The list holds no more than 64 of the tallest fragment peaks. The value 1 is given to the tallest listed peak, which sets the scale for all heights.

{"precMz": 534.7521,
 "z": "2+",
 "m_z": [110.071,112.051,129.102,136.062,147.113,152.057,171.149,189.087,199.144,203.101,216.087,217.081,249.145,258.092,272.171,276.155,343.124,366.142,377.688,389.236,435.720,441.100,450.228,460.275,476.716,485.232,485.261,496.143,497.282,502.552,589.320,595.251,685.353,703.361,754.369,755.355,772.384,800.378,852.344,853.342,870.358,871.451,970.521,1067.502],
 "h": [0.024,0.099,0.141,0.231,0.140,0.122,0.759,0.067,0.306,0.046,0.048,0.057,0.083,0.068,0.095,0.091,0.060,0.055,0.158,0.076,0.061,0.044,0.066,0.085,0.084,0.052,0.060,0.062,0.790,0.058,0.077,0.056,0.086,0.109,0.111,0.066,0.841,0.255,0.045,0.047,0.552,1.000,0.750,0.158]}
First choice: VVS[Phospho]NEALEK
Estimated confidence: high
Other candidates: none
Modifications: phosphorylation on S3 | Theoretical neutral mass: 1067.4900 Da | Error: -0.3 ppm | Intensity explained: 54% | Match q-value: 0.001 | Source protein: protein-ribulosamine 3-kinase (A0A913XD94) | Residues whose order the peaks leave open: none
Explained peaks:
871.451,y8-H3PO4+
772.384,y7-H3PO4+
171.149,a2+
870.358,y7+
199.144,b2+
129.102,y1-H2O+
147.113,y1+
703.361,y6+
276.155,y2+
685.353,y6-H2O+
460.275,y4+
589.320,y5+
389.236,y3+
366.142,b3+
853.342,y7-H2O+ isotope
852.344,y7-H2O+

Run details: Sample origin: Exaiptasia diaphana. Phosphoproteomics of the sea anemone Aiptasia comparing aposymbiotic (symbiont-free) and symbiotic anemones. Recorded for this sample: material: whole anemones; extract: TiO2 phosphopeptide enrichment after high pH fractionation. Digestion: trypsin. Multiply charged fragments may be listed at their singly charged m/z, since the data were charge-deconvoluted.